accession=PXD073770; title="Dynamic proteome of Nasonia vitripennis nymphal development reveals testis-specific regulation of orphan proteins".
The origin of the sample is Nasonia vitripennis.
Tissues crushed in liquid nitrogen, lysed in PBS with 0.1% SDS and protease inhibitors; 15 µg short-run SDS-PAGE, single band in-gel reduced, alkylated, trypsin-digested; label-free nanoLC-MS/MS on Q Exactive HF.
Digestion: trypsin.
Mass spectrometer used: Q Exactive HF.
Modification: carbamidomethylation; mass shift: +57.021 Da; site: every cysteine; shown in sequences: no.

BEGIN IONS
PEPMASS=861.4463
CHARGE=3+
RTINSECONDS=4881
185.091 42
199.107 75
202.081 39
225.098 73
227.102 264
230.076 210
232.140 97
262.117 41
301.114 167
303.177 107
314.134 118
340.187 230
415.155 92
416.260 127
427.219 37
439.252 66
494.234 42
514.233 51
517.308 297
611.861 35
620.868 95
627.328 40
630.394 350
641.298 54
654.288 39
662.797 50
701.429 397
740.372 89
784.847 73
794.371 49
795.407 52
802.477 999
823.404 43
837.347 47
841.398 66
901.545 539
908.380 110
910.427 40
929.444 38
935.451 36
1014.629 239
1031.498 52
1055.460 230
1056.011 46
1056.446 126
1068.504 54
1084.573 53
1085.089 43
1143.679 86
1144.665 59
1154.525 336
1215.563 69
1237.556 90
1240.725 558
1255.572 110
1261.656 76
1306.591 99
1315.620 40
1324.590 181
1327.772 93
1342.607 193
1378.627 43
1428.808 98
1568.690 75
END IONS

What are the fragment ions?
232.14 y2 +GR
303.18 y3 +A
416.26 y4 +L
517.31 y5 +T
630.39 y6 +L
701.43 y7 +A
802.48 y8 +T
901.55 y9 +V
1014.63 y10 +L
1143.68 y11 +E
1240.73 y12 +P
620.87 y12(2+)
1327.77 y13 +S
1428.81 y14 +T
1084.57 y21(2+)
230.08 b2 +ND
301.11 b3 +A
415.16 b4 +N
837.35 b8
908.38 b9 +A
1055.46 b10 +F
1154.53 b11 +V
1255.57 b12 +T
1342.61 b13 +S
1568.69 b15 +PE
784.85 b15(2+)
841.40 b16(2+) +L
611.86 y12-18(2+)
1237.56 b12-18
1324.59 b13-18
662.80 b13-18(2+)
202.08 a2
185.09 internal-PS
199.11 internal-PE-28
227.10 internal-PE
314.13 internal-SPE
340.19 internal-PEL
427.22 internal-SPEL
439.25 internal-PELV
494.23 internal-PSTHA

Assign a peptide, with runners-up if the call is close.
NDANPSTHAFVTSPELVTALTLAGR (prob. 99%)